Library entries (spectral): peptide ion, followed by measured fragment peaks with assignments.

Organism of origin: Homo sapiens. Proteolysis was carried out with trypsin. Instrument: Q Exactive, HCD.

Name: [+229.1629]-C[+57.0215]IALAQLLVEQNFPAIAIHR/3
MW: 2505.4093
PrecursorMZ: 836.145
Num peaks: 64
101.071 15 imm. Q
109.029 15
110.072 7 imm. H
111.044 14
113.060 9
120.081 11 imm. F
125.060 18
141.055 35
143.070 20
155.070 84
159.065 15
169.097 4 internal PA
173.081 14
175.119 17 y1
185.081 7
199.096 16
200.103 19 internal AQ
213.111 6
229.118 6 internal VE
230.169 15 tag ion
240.097 7 internal EQ-H2O
248.181 4
258.108 3 internal EQ
287.664 10
295.151 7 y2-NH3
312.179 13 y2
344.206 17
353.217 6 internal PAIA
354.140 6
376.274 6
379.725 37
390.198 8 b1
425.259 6 y3
443.755 19
496.299 15 y4
500.296 23
503.285 10 b2
574.321 45 b3
575.317 12 y10-NH3²⁺
609.379 8 y5
680.415 7 y6
687.405 67 b4
758.443 41 b5
775.465 3
777.472 79 y7
837.972 46
858.504 3 a6
886.501 100 b6
924.541 22 y8
999.588 38 b7
1038.585 25 y9
1112.668 21 b8
1114.646 4
1149.606 10 y10-NH3
1166.656 19
1167.644 13
1211.720 8
1277.649 6
1278.645 9
1295.684 29 y11
1297.669 6
1377.693 6
1394.746 20 y12
1396.723 7
Probability correct: 99%